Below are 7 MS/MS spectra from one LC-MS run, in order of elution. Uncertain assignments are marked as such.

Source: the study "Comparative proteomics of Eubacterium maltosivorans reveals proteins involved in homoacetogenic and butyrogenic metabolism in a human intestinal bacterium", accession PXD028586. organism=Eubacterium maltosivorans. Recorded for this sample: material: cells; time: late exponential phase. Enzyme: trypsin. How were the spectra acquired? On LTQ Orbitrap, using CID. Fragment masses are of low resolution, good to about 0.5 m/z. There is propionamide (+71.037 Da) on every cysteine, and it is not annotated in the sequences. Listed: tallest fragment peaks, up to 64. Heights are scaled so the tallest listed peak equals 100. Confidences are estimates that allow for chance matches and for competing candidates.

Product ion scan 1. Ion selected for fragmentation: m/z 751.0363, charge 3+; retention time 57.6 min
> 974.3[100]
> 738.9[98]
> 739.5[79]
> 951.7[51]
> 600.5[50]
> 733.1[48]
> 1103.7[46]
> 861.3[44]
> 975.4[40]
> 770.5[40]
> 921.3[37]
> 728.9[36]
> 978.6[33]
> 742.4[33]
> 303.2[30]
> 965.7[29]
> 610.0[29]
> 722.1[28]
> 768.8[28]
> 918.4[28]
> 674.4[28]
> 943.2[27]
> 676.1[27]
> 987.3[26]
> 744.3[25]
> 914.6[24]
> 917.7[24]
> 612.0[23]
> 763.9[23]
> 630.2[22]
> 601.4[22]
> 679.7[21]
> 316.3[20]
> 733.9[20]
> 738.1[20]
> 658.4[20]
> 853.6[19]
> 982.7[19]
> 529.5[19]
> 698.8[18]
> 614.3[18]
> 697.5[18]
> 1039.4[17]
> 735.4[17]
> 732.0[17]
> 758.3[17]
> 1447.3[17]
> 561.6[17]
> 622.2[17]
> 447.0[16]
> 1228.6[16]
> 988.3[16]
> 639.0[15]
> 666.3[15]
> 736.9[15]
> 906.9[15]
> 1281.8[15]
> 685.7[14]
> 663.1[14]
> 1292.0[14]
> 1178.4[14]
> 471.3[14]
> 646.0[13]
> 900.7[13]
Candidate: YNAPKTEGICDN[+0.9840]DGTALIQR (medium, 65%); alternatively YNAPKTEGICDNDGTALIQR with an M+1 precursor (very low, 20%)
Deamidation and a 13C precursor both add about 1 Da.
Fragment ions (top candidate):
> 974.3[100] "b9"
> 738.9[98] "?"
> 739.5[79] "?"
> 951.7[51] "y17²⁺"
> 600.5[50] "y5"
> 733.1[48] "?"
> 1103.7[46] "y10"
> 861.3[44] "b8"
> 975.4[40] "b9 isotope"
> 770.5[40] "?"
> 921.3[37] "?"
> 728.9[36] "?"
> 978.6[33] "?"
> 742.4[33] "?"
> 303.2[30] "y2"
> 965.7[29] "?"
> 610.0[29] "?"
> 722.1[28] "?"
> 768.8[28] "?"
> 918.4[28] "b17²⁺"
> 674.4[28] "?"
> 943.2[27] "y17-H2O²⁺"
> 676.1[27] "?"
> 987.3[26] "?"
> 744.3[25] "?"
> 914.6[24] "?"
> 917.7[24] "?"
> 612.0[23] "?"
> 763.9[23] "?"
> 630.2[22] "?"
> 601.4[22] "y5 isotope"
> 679.7[21] "?"
> 316.3[20] "?"
> 733.9[20] "?"
> 738.1[20] "?"
> 658.4[20] "b6-NH3"
> 853.6[19] "?"
> 982.7[19] "?"
> 529.5[19] "y4"
> 698.8[18] "?"
> 614.3[18] "?"
> 697.5[18] "?"
> 1039.4[17] "b19²⁺"
> 735.4[17] "?"
> 732.0[17] "?"
> 758.3[17] "y7"
> 1447.3[17] "?"
> 561.6[17] "?"
> 622.2[17] "?"
> 447.0[16] "?"
> 1228.6[16] "?"
> 988.3[16] "?"
> 639.0[15] "?"
> 666.3[15] "?"
> 736.9[15] "?"
> 906.9[15] "?"
> 1281.8[15] "?"
> 685.7[14] "?"
> 663.1[14] "?"
> 1292.0[14] "?"
> 1178.4[14] "?"
> 471.3[14] "?"
> 646.0[13] "?"
> 900.7[13] "?"

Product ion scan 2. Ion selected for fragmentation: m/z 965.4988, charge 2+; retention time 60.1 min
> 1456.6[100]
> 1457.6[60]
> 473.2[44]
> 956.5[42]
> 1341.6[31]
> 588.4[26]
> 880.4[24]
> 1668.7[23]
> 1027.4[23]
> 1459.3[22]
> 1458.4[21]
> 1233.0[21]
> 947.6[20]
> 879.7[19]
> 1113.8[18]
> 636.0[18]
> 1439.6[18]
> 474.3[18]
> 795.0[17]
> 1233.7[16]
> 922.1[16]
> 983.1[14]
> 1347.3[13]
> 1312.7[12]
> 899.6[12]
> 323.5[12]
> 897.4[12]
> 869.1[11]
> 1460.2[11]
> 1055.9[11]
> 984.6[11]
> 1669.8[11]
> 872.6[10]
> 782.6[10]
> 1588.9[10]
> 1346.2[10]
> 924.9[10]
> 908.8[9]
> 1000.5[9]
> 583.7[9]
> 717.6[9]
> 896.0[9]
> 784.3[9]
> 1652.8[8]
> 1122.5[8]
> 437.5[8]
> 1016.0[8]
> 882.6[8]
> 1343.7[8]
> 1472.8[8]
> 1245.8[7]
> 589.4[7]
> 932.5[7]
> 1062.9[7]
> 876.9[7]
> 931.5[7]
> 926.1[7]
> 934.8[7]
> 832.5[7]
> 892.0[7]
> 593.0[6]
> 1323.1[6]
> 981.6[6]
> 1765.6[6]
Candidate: IVEKINSTLDEVDPDNK with an M+1 precursor (medium, 70%); alternatively IVEKINSTLDEVDPDN[+0.9840]K (very low, 25%)
Deamidation and a 13C precursor both add about 1 Da.
Fragment ions (top candidate):
> 1456.6[100] "b13"
> 1457.6[60] "b13 isotope"
> 473.2[44] "y4"
> 956.5[42] "?"
> 1341.6[31] "b12"
> 588.4[26] "y5"
> 880.4[24] "?"
> 1668.7[23] "b15"
> 1027.4[23] "y9-NH3"
> 1459.3[22] "?"
> 1458.4[21] "?"
> 1233.0[21] "?"
> 947.6[20] "?"
> 879.7[19] "?"
> 1113.8[18] "b10"
> 636.0[18] "?"
> 1439.6[18] "b13-NH3"
> 474.3[18] "y4 isotope"
> 795.0[17] "?"
> 1233.7[16] "?"
> 922.1[16] "?"
> 983.1[14] "?"
> 1347.3[13] "?"
> 1312.7[12] "?"
> 899.6[12] "y16-H2O²⁺"
> 323.5[12] "?"
> 897.4[12] "?"
> 869.1[11] "?"
> 1460.2[11] "?"
> 1055.9[11] "?"
> 984.6[11] "?"
> 1669.8[11] "b15 isotope"
> 872.6[10] "?"
> 782.6[10] "?"
> 1588.9[10] "?"
> 1346.2[10] "?"
> 924.9[10] "?"
> 908.8[9] "y16²⁺"
> 1000.5[9] "?"
> 583.7[9] "?"
> 717.6[9] "?"
> 896.0[9] "?"
> 784.3[9] "b7"
> 1652.8[8] "?"
> 1122.5[8] "?"
> 437.5[8] "?"
> 1016.0[8] "?"
> 882.6[8] "?"
> 1343.7[8] "?"
> 1472.8[8] "?"
> 1245.8[7] "?"
> 589.4[7] "y5 isotope"
> 932.5[7] "?"
> 1062.9[7] "?"
> 876.9[7] "?"
> 931.5[7] "y8"
> 926.1[7] "?"
> 934.8[7] "?"
> 832.5[7] "?"
> 892.0[7] "b16²⁺"
> 593.0[6] "?"
> 1323.1[6] "?"
> 981.6[6] "b9-NH3"
> 1765.6[6] "b16-NH3"

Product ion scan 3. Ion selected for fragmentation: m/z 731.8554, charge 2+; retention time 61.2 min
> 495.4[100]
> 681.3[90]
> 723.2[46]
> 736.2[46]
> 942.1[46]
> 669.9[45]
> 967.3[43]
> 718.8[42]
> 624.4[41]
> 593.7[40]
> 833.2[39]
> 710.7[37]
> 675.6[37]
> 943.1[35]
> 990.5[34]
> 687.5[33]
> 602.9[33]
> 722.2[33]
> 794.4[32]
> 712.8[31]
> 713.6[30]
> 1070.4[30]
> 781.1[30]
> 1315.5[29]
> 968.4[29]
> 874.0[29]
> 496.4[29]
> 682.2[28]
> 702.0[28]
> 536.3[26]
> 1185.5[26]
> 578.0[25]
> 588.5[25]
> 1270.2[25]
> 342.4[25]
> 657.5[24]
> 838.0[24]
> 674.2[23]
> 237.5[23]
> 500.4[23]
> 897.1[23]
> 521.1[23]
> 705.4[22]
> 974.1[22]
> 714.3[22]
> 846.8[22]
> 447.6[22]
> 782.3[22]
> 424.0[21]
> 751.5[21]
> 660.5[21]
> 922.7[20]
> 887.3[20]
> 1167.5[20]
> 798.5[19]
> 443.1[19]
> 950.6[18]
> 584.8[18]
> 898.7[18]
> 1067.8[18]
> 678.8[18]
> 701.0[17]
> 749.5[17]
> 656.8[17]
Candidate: IYDEFLGEPGGHK with an M+1 precursor (high, 99%)
Calculated monoisotopic mass: 1460.6936 Da
Fragment ions:
> 495.4[100] "y5"
> 681.3[90] "y7"
> 723.2[46] "prec-NH3²⁺"
> 736.2[46] "?"
> 942.1[46] "?"
> 669.9[45] "?"
> 967.3[43] "b8"
> 718.8[42] "?"
> 624.4[41] "y6"
> 593.7[40] "y11²⁺"
> 833.2[39] "?"
> 710.7[37] "?"
> 675.6[37] "?"
> 943.1[35] "?"
> 990.5[34] "?"
> 687.5[33] "?"
> 602.9[33] "?"
> 722.2[33] "prec-H2O²⁺"
> 794.4[32] "y8"
> 712.8[31] "?"
> 713.6[30] "?"
> 1070.4[30] "y10"
> 781.1[30] "b6"
> 1315.5[29] "b12"
> 968.4[29] "b8 isotope"
> 874.0[29] "?"
> 496.4[29] "y5 isotope"
> 682.2[28] "y7 isotope"
> 702.0[28] "?"
> 536.3[26] "?"
> 1185.5[26] "y11"
> 578.0[25] "?"
> 588.5[25] "?"
> 1270.2[25] "?"
> 342.4[25] "?"
> 657.5[24] "?"
> 838.0[24] "?"
> 674.2[23] "?"
> 237.5[23] "?"
> 500.4[23] "?"
> 897.1[23] "?"
> 521.1[23] "b4"
> 705.4[22] "?"
> 974.1[22] "?"
> 714.3[22] "?"
> 846.8[22] "?"
> 447.6[22] "?"
> 782.3[22] "?"
> 424.0[21] "?"
> 751.5[21] "?"
> 660.5[21] "?"
> 922.7[20] "?"
> 887.3[20] "?"
> 1167.5[20] "y11-H2O"
> 798.5[19] "?"
> 443.1[19] "?"
> 950.6[18] "?"
> 584.8[18] "?"
> 898.7[18] "?"
> 1067.8[18] "?"
> 678.8[18] "?"
> 701.0[17] "?"
> 749.5[17] "?"
> 656.8[17] "?"

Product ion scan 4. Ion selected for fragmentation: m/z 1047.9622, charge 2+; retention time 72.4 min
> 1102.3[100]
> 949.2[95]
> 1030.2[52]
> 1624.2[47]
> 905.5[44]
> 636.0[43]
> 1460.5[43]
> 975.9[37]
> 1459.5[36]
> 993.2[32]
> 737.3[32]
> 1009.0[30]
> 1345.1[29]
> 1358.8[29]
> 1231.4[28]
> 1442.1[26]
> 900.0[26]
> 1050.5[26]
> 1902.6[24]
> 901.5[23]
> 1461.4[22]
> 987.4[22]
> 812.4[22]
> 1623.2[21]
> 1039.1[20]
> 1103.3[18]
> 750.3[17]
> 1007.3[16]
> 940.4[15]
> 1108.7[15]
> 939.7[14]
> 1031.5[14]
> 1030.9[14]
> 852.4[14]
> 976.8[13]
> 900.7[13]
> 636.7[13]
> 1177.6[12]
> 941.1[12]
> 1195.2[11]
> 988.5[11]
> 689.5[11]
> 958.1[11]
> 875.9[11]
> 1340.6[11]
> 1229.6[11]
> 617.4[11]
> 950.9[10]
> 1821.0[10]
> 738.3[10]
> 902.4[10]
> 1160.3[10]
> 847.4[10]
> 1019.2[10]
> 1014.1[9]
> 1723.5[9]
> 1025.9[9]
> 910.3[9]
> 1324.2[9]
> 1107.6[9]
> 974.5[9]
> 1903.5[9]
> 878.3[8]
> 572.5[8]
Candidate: VVSWYDNEN[+0.9840]SYTSQM[+15.9949]VR (fairly high, 95%)
Calculated monoisotopic mass: 2093.9000 Da
Fragment ions:
> 1102.3[100] "y9"
> 949.2[95] "y15²⁺"
> 1030.2[52] "?"
> 1624.2[47] "?"
> 905.5[44] "y14²⁺"
> 636.0[43] "y5"
> 1460.5[43] "y12"
> 975.9[37] "?"
> 1459.5[36] "b12"
> 993.2[32] "b8"
> 737.3[32] "y6"
> 1009.0[30] "?"
> 1345.1[29] "?"
> 1358.8[29] "?"
> 1231.4[28] "y10"
> 1442.1[26] "?"
> 900.0[26] "?"
> 1050.5[26] "?"
> 1902.6[24] "b16-H2O"
> 901.5[23] "?"
> 1461.4[22] "y12 isotope"
> 987.4[22] "y8"
> 812.4[22] "y13²⁺"
> 1623.2[21] "?"
> 1039.1[20] "prec-H2O²⁺"
> 1103.3[18] "y9 isotope"
> 750.3[17] "b6"
> 1007.3[16] "?"
> 940.4[15] "?"
> 1108.7[15] "?"
> 939.7[14] "?"
> 1031.5[14] "?"
> 1030.9[14] "?"
> 852.4[14] "?"
> 976.8[13] "?"
> 900.7[13] "?"
> 636.7[13] "?"
> 1177.6[12] "?"
> 941.1[12] "?"
> 1195.2[11] "b10"
> 988.5[11] "y8 isotope"
> 689.5[11] "?"
> 958.1[11] "?"
> 875.9[11] "?"
> 1340.6[11] "?"
> 1229.6[11] "?"
> 617.4[11] "?"
> 950.9[10] "?"
> 1821.0[10] "?"
> 738.3[10] "y6 isotope"
> 902.4[10] "?"
> 1160.3[10] "?"
> 847.4[10] "b7-NH3"
> 1019.2[10] "?"
> 1014.1[9] "?"
> 1723.5[9] "?"
> 1025.9[9] "?"
> 910.3[9] "?"
> 1324.2[9] "?"
> 1107.6[9] "?"
> 974.5[9] "?"
> 1903.5[9] "b16-H2O isotope"
> 878.3[8] "?"
> 572.5[8] "?"

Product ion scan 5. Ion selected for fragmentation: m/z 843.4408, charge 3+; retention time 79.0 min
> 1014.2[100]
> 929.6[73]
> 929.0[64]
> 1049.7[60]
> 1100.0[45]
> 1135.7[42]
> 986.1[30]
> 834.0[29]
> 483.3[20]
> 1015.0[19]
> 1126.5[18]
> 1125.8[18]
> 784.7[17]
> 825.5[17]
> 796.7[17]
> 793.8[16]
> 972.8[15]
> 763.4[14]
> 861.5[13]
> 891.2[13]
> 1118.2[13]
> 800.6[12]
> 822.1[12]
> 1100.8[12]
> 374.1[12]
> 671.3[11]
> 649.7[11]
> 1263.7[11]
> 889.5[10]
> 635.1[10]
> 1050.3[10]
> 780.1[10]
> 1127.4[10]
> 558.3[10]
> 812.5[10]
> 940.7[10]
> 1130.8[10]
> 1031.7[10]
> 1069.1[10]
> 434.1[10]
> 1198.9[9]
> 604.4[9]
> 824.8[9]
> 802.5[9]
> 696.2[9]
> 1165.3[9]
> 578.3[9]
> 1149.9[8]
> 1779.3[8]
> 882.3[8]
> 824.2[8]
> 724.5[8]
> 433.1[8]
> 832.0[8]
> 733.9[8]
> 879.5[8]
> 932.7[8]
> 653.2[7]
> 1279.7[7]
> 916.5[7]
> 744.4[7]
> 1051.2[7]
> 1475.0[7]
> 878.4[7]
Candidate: SAVATAGLPEEVHFKVTGEAVDTAK with an M+1 precursor (fairly high, 90%)
Calculated monoisotopic mass: 2526.2966 Da
Fragment ions:
> 1014.2[100] "y19²⁺"
> 929.6[73] "?"
> 929.0[64] "y17²⁺"
> 1049.7[60] "y20²⁺"
> 1100.0[45] "y21²⁺"
> 1135.7[42] "y22²⁺"
> 986.1[30] "?"
> 834.0[29] "?"
> 483.3[20] "?"
> 1015.0[19] "?"
> 1126.5[18] "y22-H2O²⁺"
> 1125.8[18] "?"
> 784.7[17] "?"
> 825.5[17] "?"
> 796.7[17] "?"
> 793.8[16] "?"
> 972.8[15] "?"
> 763.4[14] "?"
> 861.5[13] "?"
> 891.2[13] "y9"
> 1118.2[13] "y11"
> 800.6[12] "?"
> 822.1[12] "?"
> 1100.8[12] "?"
> 374.1[12] "?"
> 671.3[11] "b8"
> 649.7[11] "?"
> 1263.7[11] "?"
> 889.5[10] "?"
> 635.1[10] "?"
> 1050.3[10] "?"
> 780.1[10] "?"
> 1127.4[10] "?"
> 558.3[10] "b7"
> 812.5[10] "?"
> 940.7[10] "?"
> 1130.8[10] "?"
> 1031.7[10] "?"
> 1069.1[10] "?"
> 434.1[10] "y4"
> 1198.9[9] "?"
> 604.4[9] "y6"
> 824.8[9] "?"
> 802.5[9] "?"
> 696.2[9] "b14-H2O²⁺"
> 1165.3[9] "?"
> 578.3[9] "?"
> 1149.9[8] "?"
> 1779.3[8] "?"
> 882.3[8] "?"
> 824.2[8] "?"
> 724.5[8] "?"
> 433.1[8] "?"
> 832.0[8] "?"
> 733.9[8] "y21³⁺"
> 879.5[8] "b10-H2O"
> 932.7[8] "?"
> 653.2[7] "b8-H2O"
> 1279.7[7] "?"
> 916.5[7] "?"
> 744.4[7] "?"
> 1051.2[7] "?"
> 1475.0[7] "?"
> 878.4[7] "?"

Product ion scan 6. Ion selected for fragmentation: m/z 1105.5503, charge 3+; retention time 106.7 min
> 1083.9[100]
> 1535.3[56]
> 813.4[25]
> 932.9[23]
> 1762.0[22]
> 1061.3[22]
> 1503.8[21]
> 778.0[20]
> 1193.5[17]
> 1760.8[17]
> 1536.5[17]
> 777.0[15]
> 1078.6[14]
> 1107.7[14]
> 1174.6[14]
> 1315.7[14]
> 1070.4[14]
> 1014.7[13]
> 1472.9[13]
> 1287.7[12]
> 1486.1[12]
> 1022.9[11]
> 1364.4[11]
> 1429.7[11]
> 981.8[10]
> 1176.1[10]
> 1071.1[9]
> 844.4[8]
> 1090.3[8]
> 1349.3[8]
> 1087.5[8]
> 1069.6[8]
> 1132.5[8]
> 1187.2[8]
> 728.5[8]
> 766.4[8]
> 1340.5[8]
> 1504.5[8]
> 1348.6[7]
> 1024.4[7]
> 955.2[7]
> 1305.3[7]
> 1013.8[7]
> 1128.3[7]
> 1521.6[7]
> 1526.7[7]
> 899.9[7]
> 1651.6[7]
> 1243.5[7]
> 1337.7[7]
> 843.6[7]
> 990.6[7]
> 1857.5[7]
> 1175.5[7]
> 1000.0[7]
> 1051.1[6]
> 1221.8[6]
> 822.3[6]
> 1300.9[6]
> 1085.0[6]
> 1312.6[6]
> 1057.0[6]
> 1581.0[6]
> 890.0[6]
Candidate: IAGEFVAQLKEEGVCDGAHIM[+15.9949]AIGAEENVPK with an M+2 precursor (fairly high, 85%)
Calculated monoisotopic mass: 3311.6166 Da
Fragment ions:
> 1083.9[100] "?"
> 1535.3[56] "b29²⁺"
> 813.4[25] "?"
> 932.9[23] "?"
> 1762.0[22] "?"
> 1061.3[22] "b20-H2O²⁺ or y30-H2O³⁺"
> 1503.8[21] "?"
> 778.0[20] "?"
> 1193.5[17] "?"
> 1760.8[17] "b16"
> 1536.5[17] "?"
> 777.0[15] "y15²⁺"
> 1078.6[14] "?"
> 1107.7[14] "?"
> 1174.6[14] "y11"
> 1315.7[14] "b12"
> 1070.4[14] "b20²⁺"
> 1014.7[13] "?"
> 1472.9[13] "?"
> 1287.7[12] "y12"
> 1486.1[12] "b28²⁺"
> 1022.9[11] "?"
> 1364.4[11] "b26²⁺"
> 1429.7[11] "?"
> 981.8[10] "y27³⁺"
> 1176.1[10] "?"
> 1071.1[9] "?"
> 844.4[8] "?"
> 1090.3[8] "?"
> 1349.3[8] "?"
> 1087.5[8] "?"
> 1069.6[8] "?"
> 1132.5[8] "?"
> 1187.2[8] "?"
> 728.5[8] "?"
> 766.4[8] "?"
> 1340.5[8] "?"
> 1504.5[8] "?"
> 1348.6[7] "y25²⁺"
> 1024.4[7] "?"
> 955.2[7] "?"
> 1305.3[7] "?"
> 1013.8[7] "b19²⁺"
> 1128.3[7] "?"
> 1521.6[7] "?"
> 1526.7[7] "?"
> 899.9[7] "?"
> 1651.6[7] "?"
> 1243.5[7] "?"
> 1337.7[7] "?"
> 843.6[7] "?"
> 990.6[7] "y19-H2O²⁺"
> 1857.5[7] "?"
> 1175.5[7] "y11 isotope"
> 1000.0[7] "?"
> 1051.1[6] "?"
> 1221.8[6] "?"
> 822.3[6] "?"
> 1300.9[6] "?"
> 1085.0[6] "?"
> 1312.6[6] "?"
> 1057.0[6] "?"
> 1581.0[6] "?"
> 890.0[6] "?"

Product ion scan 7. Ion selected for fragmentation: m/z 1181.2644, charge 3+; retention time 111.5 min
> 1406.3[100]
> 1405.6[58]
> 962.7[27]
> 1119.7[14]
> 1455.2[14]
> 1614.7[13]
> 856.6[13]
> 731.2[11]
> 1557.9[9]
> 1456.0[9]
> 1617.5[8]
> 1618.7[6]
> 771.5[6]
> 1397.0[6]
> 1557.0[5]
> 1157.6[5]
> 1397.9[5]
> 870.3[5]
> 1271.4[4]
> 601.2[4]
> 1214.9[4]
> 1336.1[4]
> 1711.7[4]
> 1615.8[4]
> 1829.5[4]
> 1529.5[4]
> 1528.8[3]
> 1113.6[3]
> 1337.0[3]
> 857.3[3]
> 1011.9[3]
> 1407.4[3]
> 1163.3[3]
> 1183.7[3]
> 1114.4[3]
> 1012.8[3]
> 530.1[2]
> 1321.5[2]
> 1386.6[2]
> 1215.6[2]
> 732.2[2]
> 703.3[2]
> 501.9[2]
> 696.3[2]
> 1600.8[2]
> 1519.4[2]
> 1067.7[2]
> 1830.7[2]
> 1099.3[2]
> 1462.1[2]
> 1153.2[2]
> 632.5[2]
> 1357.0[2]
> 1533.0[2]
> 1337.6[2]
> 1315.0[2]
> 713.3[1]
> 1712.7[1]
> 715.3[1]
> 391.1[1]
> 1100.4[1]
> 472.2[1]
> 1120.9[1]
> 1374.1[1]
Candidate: ALQDGFVPATLNYQVPDPECDLNVVPNEGVKK with an M+1 precursor (fairly high, 85%)
Calculated monoisotopic mass: 3539.7606 Da
Fragment ions:
> 1406.3[100] "?"
> 1405.6[58] "y25²⁺"
> 962.7[27] "y17²⁺"
> 1119.7[14] "y30³⁺"
> 1455.2[14] "y26²⁺"
> 1614.7[13] "y14 or y29²⁺"
> 856.6[13] "y15²⁺"
> 731.2[11] "b7"
> 1557.9[9] "?"
> 1456.0[9] "?"
> 1617.5[8] "b15"
> 1618.7[6] "b15 isotope"
> 771.5[6] "y7"
> 1397.0[6] "?"
> 1557.0[5] "y28²⁺"
> 1157.6[5] "y20²⁺"
> 1397.9[5] "?"
> 870.3[5] "y8"
> 1271.4[4] "y22²⁺"
> 601.2[4] "?"
> 1214.9[4] "?"
> 1336.1[4] "b24²⁺"
> 1711.7[4] "y15"
> 1615.8[4] "?"
> 1829.5[4] "?"
> 1529.5[4] "?"
> 1528.8[3] "y27²⁺"
> 1113.6[3] "?"
> 1337.0[3] "?"
> 857.3[3] "?"
> 1011.9[3] "y18²⁺"
> 1407.4[3] "?"
> 1163.3[3] "?"
> 1183.7[3] "?"
> 1114.4[3] "?"
> 1012.8[3] "?"
> 530.1[2] "?"
> 1321.5[2] "y23²⁺"
> 1386.6[2] "?"
> 1215.6[2] "?"
> 732.2[2] "b7 isotope"
> 703.3[2] "?"
> 501.9[2] "?"
> 696.3[2] "?"
> 1600.8[2] "?"
> 1519.4[2] "?"
> 1067.7[2] "?"
> 1830.7[2] "?"
> 1099.3[2] "?"
> 1462.1[2] "?"
> 1153.2[2] "?"
> 632.5[2] "?"
> 1357.0[2] "?"
> 1533.0[2] "?"
> 1337.6[2] "?"
> 1315.0[2] "?"
> 713.3[1] "?"
> 1712.7[1] "y15 isotope"
> 715.3[1] "?"
> 391.1[1] "?"
> 1100.4[1] "?"
> 472.2[1] "?"
> 1120.9[1] "?"
> 1374.1[1] "?"